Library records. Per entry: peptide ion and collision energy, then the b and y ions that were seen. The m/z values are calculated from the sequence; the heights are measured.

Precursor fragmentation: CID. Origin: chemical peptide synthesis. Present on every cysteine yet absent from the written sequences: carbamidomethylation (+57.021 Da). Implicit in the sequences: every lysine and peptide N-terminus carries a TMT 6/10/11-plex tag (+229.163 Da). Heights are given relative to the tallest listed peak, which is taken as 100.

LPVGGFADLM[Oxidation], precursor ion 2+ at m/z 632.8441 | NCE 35
peak 279.137 I=18 y2, peak 343.254 I=42 b1, peak 394.164 I=16 y3, peak 465.201 I=17 y4, peak 539.375 I=51 b3
peak 596.397 I=9 b4, peak 612.270 I=7 y5, peak 653.418 I=13 b5, peak 669.291 I=5 y6, peak 726.313 I=37 y7
peak 800.487 I=36 b6, peak 871.524 I=45 b7, peak 922.434 I=48 y9, peak 986.551 I=62 b8, peak 1099.635 I=100 b9

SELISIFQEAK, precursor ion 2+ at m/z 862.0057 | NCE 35
peak 317.202 I=8 b1, peak 376.276 I=23 y1, peak 446.245 I=47 b2, peak 447.313 I=45 y2, peak 559.329 I=71 b3
peak 576.355 I=23 y3, peak 672.413 I=75 b4, peak 703.908 I=1 y10^2, peak 704.414 I=25 y4, peak 759.445 I=48 b5
peak 851.482 I=51 y5, peak 872.529 I=19 b6, peak 964.567 I=25 y6, peak 1019.597 I=24 b7, peak 1051.599 I=100 y7
peak 1147.656 I=18 b8, peak 1164.683 I=36 y8, peak 1276.699 I=33 b9, peak 1277.767 I=37 y9, peak 1347.736 I=15 b10
peak 1406.809 I=9 y10

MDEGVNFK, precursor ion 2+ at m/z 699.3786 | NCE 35
peak 361.211 I=15 b1, peak 376.276 I=24 y1, peak 476.238 I=100 b2, peak 523.344 I=27 y2, peak 605.280 I=39 b3
peak 637.387 I=41 y3, peak 662.302 I=19 b4, peak 736.456 I=8 y4, peak 761.370 I=30 b5, peak 793.477 I=60 y5
peak 875.413 I=30 b6, peak 922.520 I=94 y6, peak 1022.481 I=21 b7, peak 1037.547 I=36 y7

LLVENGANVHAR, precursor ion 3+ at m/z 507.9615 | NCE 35
peak 175.119 I=8 y1, peak 192.111 I=8 y3^2, peak 246.156 I=24 y2, peak 298.667 I=14 y5^2, peak 343.254 I=8 b1
peak 362.696 I=26 y7^2, peak 383.215 I=79 y3, peak 419.718 I=47 y8^2, peak 456.338 I=38 b2, peak 482.283 I=42 y4
peak 555.407 I=81 b3, peak 590.315 I=2 y11^2, peak 596.326 I=100 y5, peak 638.864 I=19 b10^2, peak 667.363 I=19 y6
peak 684.449 I=63 b4, peak 724.385 I=22 y7, peak 798.492 I=14 b5, peak 838.428 I=17 y8, peak 855.514 I=16 b6
peak 926.551 I=9 b7, peak 967.470 I=2 y9, peak 1040.594 I=7 b8, peak 1139.662 I=3 b9

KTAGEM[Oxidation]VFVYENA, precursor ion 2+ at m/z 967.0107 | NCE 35
peak 496.204 I=5 y4, peak 546.810 I=15 b6^2, peak 587.428 I=8 b1, peak 595.272 I=3 y5, peak 596.344 I=35 b7^2
peak 669.878 I=73 b8^2, peak 688.476 I=22 b2, peak 719.412 I=98 b9^2, peak 742.341 I=4 y6, peak 759.513 I=6 b3
peak 800.944 I=38 b10^2, peak 816.534 I=3 b4, peak 841.409 I=1 y7, peak 865.465 I=53 b11^2, peak 922.487 I=100 b12^2
peak 945.577 I=13 b5, peak 1092.612 I=7 b6, peak 1191.681 I=16 b7, peak 1338.749 I=14 b8, peak 1437.818 I=23 b9
peak 1600.881 I=3 b10, peak 1729.923 I=1 b11

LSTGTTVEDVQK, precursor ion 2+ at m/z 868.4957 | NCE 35
peak 343.254 I=16 b1, peak 376.276 I=22 y1, peak 430.286 I=12 b2, peak 504.334 I=19 y2, peak 531.334 I=10 b3
peak 588.355 I=8 b4, peak 603.403 I=100 y3, peak 689.403 I=13 b5, peak 718.430 I=27 y4, peak 790.451 I=23 b6
peak 847.472 I=25 y5, peak 889.519 I=10 b7, peak 946.541 I=14 y6, peak 1018.562 I=23 b8, peak 1047.588 I=16 y7
peak 1133.589 I=89 b9, peak 1148.636 I=8 y8, peak 1205.657 I=21 y9, peak 1232.657 I=14 b10, peak 1306.705 I=16 y10
peak 1360.716 I=14 b11, peak 1393.737 I=36 y11

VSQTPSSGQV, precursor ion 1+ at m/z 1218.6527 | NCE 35
peak 416.271 I=8 b2, peak 544.329 I=39 b3, peak 574.283 I=31 y6, peak 645.377 I=100 b4, peak 675.331 I=12 y7
peak 742.430 I=1 b5, peak 803.389 I=1 y8, peak 829.462 I=17 b6, peak 890.421 I=9 y9, peak 916.494 I=28 b7
peak 973.515 I=23 b8, peak 1101.574 I=82 b9

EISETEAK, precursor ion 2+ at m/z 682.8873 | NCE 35
peak 339.205 I=2 y4^2, peak 359.213 I=99 b1, peak 376.276 I=40 y1, peak 403.727 I=2 y5^2, peak 447.313 I=89 y2
peak 472.297 I=57 b2, peak 559.329 I=41 b3, peak 576.355 I=22 y3, peak 677.403 I=30 y4, peak 688.371 I=20 b4
peak 789.419 I=22 b5, peak 806.446 I=25 y5, peak 893.478 I=100 y6, peak 918.462 I=74 b6, peak 989.499 I=30 b7
peak 1006.562 I=78 y7

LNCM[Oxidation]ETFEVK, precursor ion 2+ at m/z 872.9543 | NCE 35
peak 343.254 I=34 b1, peak 376.276 I=100 y1, peak 426.755 I=3 y5^2, peak 457.297 I=30 b2, peak 475.344 I=91 y2
peak 564.794 I=3 y7^2, peak 604.387 I=39 y3, peak 617.328 I=30 b3, peak 644.809 I=1 y8^2, peak 701.831 I=7 y9^2
peak 751.455 I=36 y4, peak 764.363 I=22 b4, peak 852.503 I=81 y5, peak 893.406 I=34 b5, peak 981.545 I=34 y6
peak 994.453 I=13 b6, peak 1128.581 I=13 y7, peak 1141.522 I=16 b7, peak 1270.565 I=57 b8, peak 1288.611 I=13 y8
peak 1369.633 I=49 b9, peak 1402.654 I=30 y9